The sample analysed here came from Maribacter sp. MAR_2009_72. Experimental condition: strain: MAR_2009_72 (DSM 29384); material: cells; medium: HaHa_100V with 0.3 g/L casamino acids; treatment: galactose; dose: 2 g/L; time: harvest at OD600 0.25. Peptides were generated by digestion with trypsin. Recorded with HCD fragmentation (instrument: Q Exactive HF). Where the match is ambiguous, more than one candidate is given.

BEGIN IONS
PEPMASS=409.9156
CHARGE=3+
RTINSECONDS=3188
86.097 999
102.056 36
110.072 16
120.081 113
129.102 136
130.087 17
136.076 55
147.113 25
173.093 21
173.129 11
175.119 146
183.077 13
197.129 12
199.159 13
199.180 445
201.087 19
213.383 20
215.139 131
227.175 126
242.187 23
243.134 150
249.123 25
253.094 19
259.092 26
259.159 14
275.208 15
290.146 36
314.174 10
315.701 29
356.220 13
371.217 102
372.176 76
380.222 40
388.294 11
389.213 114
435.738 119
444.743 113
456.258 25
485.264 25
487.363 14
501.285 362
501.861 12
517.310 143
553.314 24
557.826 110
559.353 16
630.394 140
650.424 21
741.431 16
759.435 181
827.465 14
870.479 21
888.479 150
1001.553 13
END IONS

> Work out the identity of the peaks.
- 86.097: Imm-L/I
- 102.056: Imm-E
- 175.119: y1
- 199.180: a2
- 215.139: int LE-CO
- 227.175: b2
- 242.187: int LK
- 243.134: int LE
- 259.092: int EE
- 259.159: y4++
- 290.146: y2
- 315.701: y5++
- 356.220: int LLE
- 371.217: y6-H2O++
- 372.176: int LEE
- 380.222: y6++
- 389.213: y3
- 435.738: y7-H2O++
- 444.743: y7++
- 485.264: int LLEE
- 501.285: y8++
- 517.310: y4
- 557.826: y9++
- 630.394: y5
- 741.431: y6-H2O
- 759.435: y6
- 888.479: y7

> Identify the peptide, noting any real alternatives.
LLLEELKVDR
Match probability: 99%